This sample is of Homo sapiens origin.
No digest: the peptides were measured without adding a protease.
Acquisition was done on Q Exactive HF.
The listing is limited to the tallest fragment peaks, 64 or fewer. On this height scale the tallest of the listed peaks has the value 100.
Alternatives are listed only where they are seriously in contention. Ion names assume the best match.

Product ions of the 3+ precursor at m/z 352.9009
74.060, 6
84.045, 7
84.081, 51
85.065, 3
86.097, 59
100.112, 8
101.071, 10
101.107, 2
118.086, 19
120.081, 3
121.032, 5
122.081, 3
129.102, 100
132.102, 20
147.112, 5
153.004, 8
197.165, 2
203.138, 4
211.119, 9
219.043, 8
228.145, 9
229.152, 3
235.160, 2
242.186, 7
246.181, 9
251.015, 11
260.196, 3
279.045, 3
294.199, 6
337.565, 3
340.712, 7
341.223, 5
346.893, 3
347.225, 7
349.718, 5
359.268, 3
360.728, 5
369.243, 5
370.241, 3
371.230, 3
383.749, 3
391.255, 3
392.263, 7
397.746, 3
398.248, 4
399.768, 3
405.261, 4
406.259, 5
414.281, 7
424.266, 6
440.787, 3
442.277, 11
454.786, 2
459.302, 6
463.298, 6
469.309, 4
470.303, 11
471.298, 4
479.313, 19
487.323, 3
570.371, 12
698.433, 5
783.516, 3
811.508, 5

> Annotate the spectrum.
74.060 = immonium T | 84.045 = immonium Q-NH3 | 84.081 = immonium K-NH3 | 86.097 = immonium L/I | 101.071 = immonium Q | 101.107 = immonium K | 118.086 = y1 | 211.119 = b2-NH3 | 228.145 = b2 | 229.152 = y2-NH3 | 246.181 = y2 | 340.712 = b6-H2O++ | 346.893 = precursor-H2O+++ | 347.225 = precursor-NH3+++ | 349.718 = b6++ | 359.268 = y3 | 370.241 = int. KQL | 397.746 = b7-NH3++ | 406.259 = b7++ | 414.281 = a4 | 424.266 = b4-H2O | 442.277 = b4 | 469.309 = y4-H2O | 470.303 = b8++ | 487.323 = y4 | 570.371 = b5 | 698.433 = b6 | 783.516 = a7 | 811.508 = b7

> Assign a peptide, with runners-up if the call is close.
ARLTKQLKV 99%

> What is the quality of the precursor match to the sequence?
Compared with the calculated m/z (352.9011), the error amounts to -0.6 ppm.

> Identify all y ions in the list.
y1, y2, y3 and y4.

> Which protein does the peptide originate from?
Cell division cycle and apoptosis regulator protein 1 (CCAR1, Q8IX12), residues 664 to 672.

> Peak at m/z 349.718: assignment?
The m/z 349.718 peak is b6++, meaning the first 6 residues (ARLTKQ), charge 2+.